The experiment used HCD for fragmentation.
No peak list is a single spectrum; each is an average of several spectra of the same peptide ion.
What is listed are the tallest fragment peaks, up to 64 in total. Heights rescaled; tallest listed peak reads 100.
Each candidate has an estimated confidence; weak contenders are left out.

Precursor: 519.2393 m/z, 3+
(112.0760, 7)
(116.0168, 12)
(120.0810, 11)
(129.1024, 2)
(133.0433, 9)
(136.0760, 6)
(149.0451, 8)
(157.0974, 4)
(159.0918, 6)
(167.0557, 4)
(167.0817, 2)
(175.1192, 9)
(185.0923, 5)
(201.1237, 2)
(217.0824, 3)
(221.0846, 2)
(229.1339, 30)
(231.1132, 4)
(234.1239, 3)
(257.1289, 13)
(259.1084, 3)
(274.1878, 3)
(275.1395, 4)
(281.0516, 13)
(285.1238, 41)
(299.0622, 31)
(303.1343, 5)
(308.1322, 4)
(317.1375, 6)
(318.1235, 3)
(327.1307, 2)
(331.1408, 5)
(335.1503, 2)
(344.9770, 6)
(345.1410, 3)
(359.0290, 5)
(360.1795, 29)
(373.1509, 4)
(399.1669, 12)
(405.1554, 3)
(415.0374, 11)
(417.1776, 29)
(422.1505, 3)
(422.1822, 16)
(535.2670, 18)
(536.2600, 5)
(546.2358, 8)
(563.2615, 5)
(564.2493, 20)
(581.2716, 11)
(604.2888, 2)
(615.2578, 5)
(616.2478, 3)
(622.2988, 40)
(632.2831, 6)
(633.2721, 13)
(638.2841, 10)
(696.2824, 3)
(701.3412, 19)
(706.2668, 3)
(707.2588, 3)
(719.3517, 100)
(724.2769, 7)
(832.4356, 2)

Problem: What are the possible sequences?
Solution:
1) [Acetyl]-PYNFC[Carbamidomethyl]LPSLSC[Carbamidomethyl]R, probability 99%

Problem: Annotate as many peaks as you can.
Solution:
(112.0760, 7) [a1]
(116.0168, 12) [?]
(120.0810, 11) [imm. F]
(129.1024, 2) [?]
(133.0433, 9) [imm. C(cam)]
(136.0760, 6) [imm. Y]
(149.0451, 8) [?]
(157.0974, 4) [PS-28 internal]
(159.0918, 6) [?]
(167.0557, 4) [?]
(167.0817, 2) [PS-18 internal]
(175.1192, 9) [y1]
(185.0923, 5) [PS internal]
(201.1237, 2) [SL internal]
(217.0824, 3) [?]
(221.0846, 2) [?]
(229.1339, 30) [?]
(231.1132, 4) [?]
(234.1239, 3) [?]
(257.1289, 13) [?]
(259.1084, 3) [?]
(274.1878, 3) [?]
(275.1395, 4) [a2]
(281.0516, 13) [?]
(285.1238, 41) [b2-18]
(299.0622, 31) [?]
(303.1343, 5) [b2]
(308.1322, 4) [?]
(317.1375, 6) [y2-18]
(318.1235, 3) [y2-17]
(327.1307, 2) [?]
(331.1408, 5) [?]
(335.1503, 2) [y2]
(344.9770, 6) [?]
(345.1410, 3) [?]
(359.0290, 5) [?]
(360.1795, 29) [y6^2]
(373.1509, 4) [?]
(399.1669, 12) [b3-18]
(405.1554, 3) [y3-17]
(415.0374, 11) [?]
(417.1776, 29) [b3]
(422.1505, 3) [NFC[Carbamidomethyl] internal]
(422.1822, 16) [y3]
(535.2670, 18) [y4]
(536.2600, 5) [?]
(546.2358, 8) [b4-18]
(563.2615, 5) [?]
(564.2493, 20) [b4]
(581.2716, 11) [?]
(604.2888, 2) [y5-18]
(615.2578, 5) [?]
(616.2478, 3) [?]
(622.2988, 40) [y5]
(632.2831, 6) [?]
(633.2721, 13) [?]
(638.2841, 10) [?]
(696.2824, 3) [a5]
(701.3412, 19) [y6-18]
(706.2668, 3) [b5-18]
(707.2588, 3) [?]
(719.3517, 100) [y6]
(724.2769, 7) [b5]
(832.4356, 2) [y7]

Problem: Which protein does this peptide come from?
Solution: Keratin, type I cuticular Ha1 (KRT31, Q15323), residues 2 to 13; number of other genes with the same peptide: 1.

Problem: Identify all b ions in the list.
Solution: b2, b3, b4 and b5.

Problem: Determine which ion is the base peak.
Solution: The peak at m/z 719.3517 is assigned to y6, which represents the last 6 residues (PSLSCR), charge 1+.

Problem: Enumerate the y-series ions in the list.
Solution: y1, y2, y3, y4, y5, y6 and y7.